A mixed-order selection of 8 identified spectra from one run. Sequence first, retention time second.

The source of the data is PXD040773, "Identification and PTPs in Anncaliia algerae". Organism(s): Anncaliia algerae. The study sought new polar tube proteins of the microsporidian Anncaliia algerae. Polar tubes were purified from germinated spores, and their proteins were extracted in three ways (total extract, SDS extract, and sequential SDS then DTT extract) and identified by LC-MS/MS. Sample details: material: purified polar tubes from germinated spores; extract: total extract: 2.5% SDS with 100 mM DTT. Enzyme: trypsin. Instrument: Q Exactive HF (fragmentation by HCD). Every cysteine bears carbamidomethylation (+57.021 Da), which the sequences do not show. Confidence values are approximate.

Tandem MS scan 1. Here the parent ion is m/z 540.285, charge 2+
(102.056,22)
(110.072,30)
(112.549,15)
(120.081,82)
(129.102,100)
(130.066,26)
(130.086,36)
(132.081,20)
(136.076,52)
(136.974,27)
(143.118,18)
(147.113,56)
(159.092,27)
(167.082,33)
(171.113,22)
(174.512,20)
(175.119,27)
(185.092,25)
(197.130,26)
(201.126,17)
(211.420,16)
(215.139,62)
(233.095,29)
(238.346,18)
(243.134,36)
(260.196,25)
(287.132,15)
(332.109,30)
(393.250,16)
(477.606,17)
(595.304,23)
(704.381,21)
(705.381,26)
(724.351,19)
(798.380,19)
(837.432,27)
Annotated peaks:
y1 +K: 147.11
y3 +FV: 393.25
y5 +SD: 595.30
y6 +E: 724.35
y7 +L: 837.43
b2 +EL: 243.13
y1-H2O: 129.10
y1-NH3: 130.09
a1: 102.06
a2: 215.14
internal ESD: 332.11
imm(F): 120.08
Top hit: ELLESDFVK
How sure: 99%
Recorded at 29.5 min

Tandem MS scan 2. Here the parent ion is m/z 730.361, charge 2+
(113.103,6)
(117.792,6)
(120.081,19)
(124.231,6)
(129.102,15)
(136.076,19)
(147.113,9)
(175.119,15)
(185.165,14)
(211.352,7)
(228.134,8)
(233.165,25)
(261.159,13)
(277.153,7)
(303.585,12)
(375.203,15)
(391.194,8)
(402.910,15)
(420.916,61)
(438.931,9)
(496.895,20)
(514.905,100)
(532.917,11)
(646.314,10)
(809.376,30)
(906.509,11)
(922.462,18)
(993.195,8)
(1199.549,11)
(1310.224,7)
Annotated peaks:
y1 +R: 175.12
y5: 646.31
y6 +Y: 809.38
y7 +L: 922.46
b2 +LF: 261.16
b3 +N: 375.20
a2: 233.17
internal NYL: 391.19
imm(F): 120.08
imm(Y): 136.08
Top hit: LFNYLYVENER
How sure: 99%
Recorded at 31.3 min

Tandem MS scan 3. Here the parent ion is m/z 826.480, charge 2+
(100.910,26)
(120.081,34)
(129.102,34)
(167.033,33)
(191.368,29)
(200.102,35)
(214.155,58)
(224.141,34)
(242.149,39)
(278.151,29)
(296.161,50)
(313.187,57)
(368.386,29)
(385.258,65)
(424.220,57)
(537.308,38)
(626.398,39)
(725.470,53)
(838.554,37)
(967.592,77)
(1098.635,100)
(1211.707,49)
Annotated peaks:
y3 +PLR: 385.26
y5 +QL: 626.40
y6 +V: 725.47
y7 +L: 838.55
y8 +E: 967.59
y9 +M: 1098.64
y10 +I: 1211.71
b2 +QL: 242.15
b3 +A: 313.19
b2-H2O: 224.14
b3-NH3: 296.16
b4-NH3: 424.22
b5-NH3: 537.31
a2: 214.16
internal AQ: 200.10
Top hit: QLAQIMELVQLPLR
How sure: 99%
Recorded at 43.3 min

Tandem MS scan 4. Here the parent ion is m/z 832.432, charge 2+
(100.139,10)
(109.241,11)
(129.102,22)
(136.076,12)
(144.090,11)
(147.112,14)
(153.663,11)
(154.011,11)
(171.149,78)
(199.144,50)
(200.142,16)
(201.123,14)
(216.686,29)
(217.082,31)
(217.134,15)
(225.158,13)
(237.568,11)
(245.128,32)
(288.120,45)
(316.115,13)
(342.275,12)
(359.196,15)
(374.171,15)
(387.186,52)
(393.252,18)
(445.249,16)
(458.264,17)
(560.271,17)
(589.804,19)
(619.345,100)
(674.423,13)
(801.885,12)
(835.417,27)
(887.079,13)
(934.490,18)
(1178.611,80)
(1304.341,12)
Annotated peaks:
y1 +K: 147.11
y3 +FV: 393.25
y5 +PE: 619.35
y7 +TD: 835.42
y8 +V: 934.49
y10 +PF: 1178.61
y10 2+: 589.80
b2 +VV: 199.14
y1-H2O: 129.10
a2: 171.15
internal VT: 201.12
internal TD: 217.08
internal PF-CO: 217.13
internal PF: 245.13
internal TDA: 288.12
internal PEF: 374.17
internal VTDA: 387.19
internal PFVTD: 560.27
Top hit: VVTDAPFVTDPEFVK
How sure: 99%
Recorded at 32.9 min

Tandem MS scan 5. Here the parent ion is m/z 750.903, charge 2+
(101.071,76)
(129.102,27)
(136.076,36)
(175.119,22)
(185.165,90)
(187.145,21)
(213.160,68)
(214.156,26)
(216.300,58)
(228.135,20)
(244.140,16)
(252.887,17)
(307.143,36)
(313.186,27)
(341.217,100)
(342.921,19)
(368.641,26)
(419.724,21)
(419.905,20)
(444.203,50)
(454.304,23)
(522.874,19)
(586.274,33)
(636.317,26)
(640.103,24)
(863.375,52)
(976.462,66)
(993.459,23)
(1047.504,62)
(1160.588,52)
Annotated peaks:
y2 +CK: 307.14
y3 +H: 444.20
y5 +AA: 586.27
y7 +NY: 863.38
y8 +I: 976.46
y9 +A: 1047.50
y10 +L: 1160.59
b2 +IV: 213.16
b3 +Q: 341.22
b4 +L: 454.30
y1-H2O: 129.10
y11-NH3 2+: 636.32
a2: 185.17
internal VQ: 228.14
internal QLA: 313.19
imm(Q): 101.07
imm(Y): 136.08
Top hit: IVQLAINYAAHCK
How sure: 99%
Recorded at 21.9 min

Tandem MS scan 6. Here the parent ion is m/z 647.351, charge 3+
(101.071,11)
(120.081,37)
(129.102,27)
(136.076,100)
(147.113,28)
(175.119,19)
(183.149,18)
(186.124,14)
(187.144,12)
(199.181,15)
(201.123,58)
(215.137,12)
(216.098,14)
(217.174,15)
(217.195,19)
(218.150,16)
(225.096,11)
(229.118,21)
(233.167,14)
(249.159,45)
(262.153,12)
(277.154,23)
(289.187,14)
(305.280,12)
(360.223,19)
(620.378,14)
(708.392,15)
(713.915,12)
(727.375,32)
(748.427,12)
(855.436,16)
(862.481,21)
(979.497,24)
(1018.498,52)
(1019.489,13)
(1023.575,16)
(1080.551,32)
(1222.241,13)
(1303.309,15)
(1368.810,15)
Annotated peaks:
y1 +K: 147.11
y2 +A: 218.15
y3 +A: 289.19
y4 +A: 360.22
y6 +FI: 620.38
y7 +Q: 748.43
y8 +N: 862.48
b8: 979.50
y1-H2O: 129.10
y2-NH3: 201.12
a2: 183.15
imm(Q): 101.07
imm(F): 120.08
Top hit: LPFHQIENVNQFIAAAK
How sure: 99%
Recorded at 32.5 min

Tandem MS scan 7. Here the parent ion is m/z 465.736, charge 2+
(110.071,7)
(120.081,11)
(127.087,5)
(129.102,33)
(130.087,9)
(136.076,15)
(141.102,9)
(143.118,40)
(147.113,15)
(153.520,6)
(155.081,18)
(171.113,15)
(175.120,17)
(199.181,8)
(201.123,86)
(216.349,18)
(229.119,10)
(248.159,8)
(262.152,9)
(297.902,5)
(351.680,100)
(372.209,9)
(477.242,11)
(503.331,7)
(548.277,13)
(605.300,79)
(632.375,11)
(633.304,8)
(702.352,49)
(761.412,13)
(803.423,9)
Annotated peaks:
y1 +R: 175.12
y2 +S: 262.15
y4 +NT: 477.24
y5 +A: 548.28
y6 +G: 605.30
y7 +P: 702.35
y7 2+: 351.68
b2 +DL: 229.12
a2: 201.12
internal PG-CO: 127.09
internal PG: 155.08
Top hit: DLPGANTSR
How sure: 99%
Recorded at 11.8 min

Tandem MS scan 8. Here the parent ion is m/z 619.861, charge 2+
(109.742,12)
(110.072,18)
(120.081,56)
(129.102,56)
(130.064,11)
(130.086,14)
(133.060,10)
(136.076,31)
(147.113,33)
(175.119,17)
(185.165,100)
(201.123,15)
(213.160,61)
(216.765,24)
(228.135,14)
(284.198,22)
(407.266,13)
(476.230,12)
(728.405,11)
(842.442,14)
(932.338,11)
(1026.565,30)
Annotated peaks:
y1 +K: 147.11
y3 +FL: 407.27
y6 +ASY: 728.41
y7 +N: 842.44
y9 +AL: 1026.57
b2 +IV: 213.16
b3 +A: 284.20
y1-H2O: 129.10
y1-NH3: 130.09
a2: 185.17
internal LN: 228.14
imm(F): 120.08
imm(Y): 136.08
Top hit: IVALNASYFLK
How sure: 99%
Recorded at 32.8 min